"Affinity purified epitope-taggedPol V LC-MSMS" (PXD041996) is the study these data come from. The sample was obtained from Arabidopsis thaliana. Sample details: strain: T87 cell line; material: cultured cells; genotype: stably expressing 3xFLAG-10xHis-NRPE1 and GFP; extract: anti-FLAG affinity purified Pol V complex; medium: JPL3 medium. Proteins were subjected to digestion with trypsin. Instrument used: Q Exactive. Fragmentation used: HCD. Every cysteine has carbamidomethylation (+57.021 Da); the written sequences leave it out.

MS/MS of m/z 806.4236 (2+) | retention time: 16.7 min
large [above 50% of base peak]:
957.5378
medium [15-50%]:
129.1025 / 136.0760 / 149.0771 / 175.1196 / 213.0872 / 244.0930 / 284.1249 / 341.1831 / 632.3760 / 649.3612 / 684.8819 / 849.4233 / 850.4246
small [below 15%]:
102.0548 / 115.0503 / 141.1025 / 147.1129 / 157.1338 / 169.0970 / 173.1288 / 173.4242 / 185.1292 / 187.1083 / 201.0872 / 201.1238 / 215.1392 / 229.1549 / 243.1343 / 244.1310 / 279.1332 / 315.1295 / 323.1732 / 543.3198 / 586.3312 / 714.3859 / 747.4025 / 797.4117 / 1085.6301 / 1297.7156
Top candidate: GGEAPDKPIDSAVLSR (confident)
Modified residues: none
Elemental formula: C68H114N20O25
Theoretical neutral mass: 1610.8264 Da
Intensity explained: 64%
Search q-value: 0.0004
Residues whose order the peaks leave open: P5-D6, P8-I9, S11-S15
Identified fragments: 957.5378 y9+; 341.1831 PDK internal; 244.0930 b3+; 649.3612 y12++; 632.3760 y6+; 284.1249 APD internal; 684.8819 y13++; 175.1196 y1+; 213.0872 PD internal; 201.1238 LS internal; 1297.7156 y12+; 315.1295 b4+; 173.1288 LS-CO internal; 747.4025 y7+; 543.3198 y10++; 244.1310 DK internal; 1085.6301 y10+; 115.0503 b2+; 201.0872 EA internal; 141.1025 AP-CO internal; 102.0548 imm E; 797.4117 precursor-H2O++; 169.0970 AP internal